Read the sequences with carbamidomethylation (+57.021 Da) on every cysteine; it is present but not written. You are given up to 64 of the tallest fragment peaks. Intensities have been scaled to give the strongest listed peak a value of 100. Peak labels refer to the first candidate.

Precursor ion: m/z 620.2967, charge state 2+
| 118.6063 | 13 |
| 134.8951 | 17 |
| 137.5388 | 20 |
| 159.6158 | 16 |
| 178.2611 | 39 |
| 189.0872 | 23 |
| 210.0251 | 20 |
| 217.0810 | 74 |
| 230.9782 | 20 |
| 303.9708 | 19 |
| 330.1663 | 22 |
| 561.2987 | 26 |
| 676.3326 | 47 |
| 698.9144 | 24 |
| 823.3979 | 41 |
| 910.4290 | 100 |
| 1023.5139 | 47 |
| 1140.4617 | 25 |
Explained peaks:
* 189.0872 = a2+
* 217.0810 = b2+
* 330.1663 = b3+
* 561.2987 = y5+
* 676.3326 = y6+
* 823.3979 = y7+
* 910.4290 = y8+
* 1023.5139 = y9+
Assignment: SELSFDSIEGR [0.99]
PTMs: none; Intensity explained: 64%; Observed mass: 1238.579 Da; Order not shown by the fragments: S1-E2, S7-R11

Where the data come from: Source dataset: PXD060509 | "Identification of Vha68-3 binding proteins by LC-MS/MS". The specimen is from Drosophila melanogaster. Sample details: strain: S2 cell line; material: cells; extract: anti-HA immunoprecipitate, in-gel digest. enzyme=trypsin. Note that the instrument was Orbitrap Fusion Lumos. Peaks come from MaxQuant's processed lists, in which most multiply charged fragments are given as 1+.